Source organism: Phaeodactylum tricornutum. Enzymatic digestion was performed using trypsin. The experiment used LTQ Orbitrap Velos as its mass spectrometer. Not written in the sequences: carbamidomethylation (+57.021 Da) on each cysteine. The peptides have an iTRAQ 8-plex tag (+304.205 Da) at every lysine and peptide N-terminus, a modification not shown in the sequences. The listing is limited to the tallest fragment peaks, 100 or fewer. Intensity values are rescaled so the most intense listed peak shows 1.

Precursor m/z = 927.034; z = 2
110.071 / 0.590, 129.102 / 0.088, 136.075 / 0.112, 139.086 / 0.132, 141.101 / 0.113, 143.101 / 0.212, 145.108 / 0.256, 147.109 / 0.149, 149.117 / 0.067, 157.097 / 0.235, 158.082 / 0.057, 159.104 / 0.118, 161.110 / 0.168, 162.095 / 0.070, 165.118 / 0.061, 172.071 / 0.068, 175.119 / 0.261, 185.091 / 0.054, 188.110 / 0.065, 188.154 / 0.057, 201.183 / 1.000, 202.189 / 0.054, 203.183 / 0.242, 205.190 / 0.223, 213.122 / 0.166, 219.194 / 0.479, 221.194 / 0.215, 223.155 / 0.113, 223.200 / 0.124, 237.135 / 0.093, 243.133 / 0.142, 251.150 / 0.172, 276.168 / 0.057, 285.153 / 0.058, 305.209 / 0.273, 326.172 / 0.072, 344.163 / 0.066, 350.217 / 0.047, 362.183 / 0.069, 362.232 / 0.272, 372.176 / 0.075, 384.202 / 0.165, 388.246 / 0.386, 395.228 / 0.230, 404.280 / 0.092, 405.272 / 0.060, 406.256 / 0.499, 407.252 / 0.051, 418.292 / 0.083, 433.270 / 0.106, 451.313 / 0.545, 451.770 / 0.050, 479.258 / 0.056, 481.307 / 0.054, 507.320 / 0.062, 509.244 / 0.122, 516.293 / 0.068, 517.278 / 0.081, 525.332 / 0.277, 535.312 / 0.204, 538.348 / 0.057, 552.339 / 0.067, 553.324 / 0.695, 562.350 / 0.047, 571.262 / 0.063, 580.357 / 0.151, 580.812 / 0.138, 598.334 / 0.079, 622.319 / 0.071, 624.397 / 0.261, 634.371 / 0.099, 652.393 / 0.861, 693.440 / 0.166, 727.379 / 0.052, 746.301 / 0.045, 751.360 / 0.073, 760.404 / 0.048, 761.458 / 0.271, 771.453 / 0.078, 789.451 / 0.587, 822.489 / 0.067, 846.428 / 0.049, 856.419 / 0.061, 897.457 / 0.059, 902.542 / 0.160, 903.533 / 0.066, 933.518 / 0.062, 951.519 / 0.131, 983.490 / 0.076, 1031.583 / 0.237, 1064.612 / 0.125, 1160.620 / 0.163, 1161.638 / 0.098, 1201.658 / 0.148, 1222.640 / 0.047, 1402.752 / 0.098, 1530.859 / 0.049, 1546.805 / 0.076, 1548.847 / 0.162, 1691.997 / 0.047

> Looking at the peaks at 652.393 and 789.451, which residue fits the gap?
Gap: 137.058 | Match: histidine (H) | Residue mass: 137.059

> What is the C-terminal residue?
K = lysine.

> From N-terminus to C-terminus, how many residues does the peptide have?
10 residues in total.

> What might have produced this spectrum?
TFVHLEELEK
Confidence: 99%

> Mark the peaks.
[(110.071, "H immonium"), (305.209, "cleaved tag"), (350.217, "internal-VHL"), (372.176, "internal-LEE"), (384.202, "internal-FVH"), (406.256, "b1"), (451.313, "y1"), (451.770, "b5 2+"), (479.258, "internal-VHLE"), (516.293, "b6 2+"), (525.332, "a2"), (535.312, "b2-H2O"), (553.324, "b2"), (562.350, "y2-H2O"), (580.357, "y2"), (580.812, "b7 2+"), (624.397, "a3"), (634.371, "b3-H2O"), (652.393, "b3"), (693.440, "y3"), (761.458, "a4"), (771.453, "b4-H2O"), (789.451, "b4"), (822.489, "y4"), (902.542, "b5"), (933.518, "y5-H2O"), (951.519, "y5"), (1031.583, "b6"), (1064.612, "y6"), (1160.620, "b7"), (1201.658, "y7"), (1402.752, "b9")]

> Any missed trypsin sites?
None were missed.

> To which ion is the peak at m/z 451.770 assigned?
The ion b5 2+ gives the peak at m/z 451.770; it corresponds to the first 5 residues (TFVHL), charge 2+.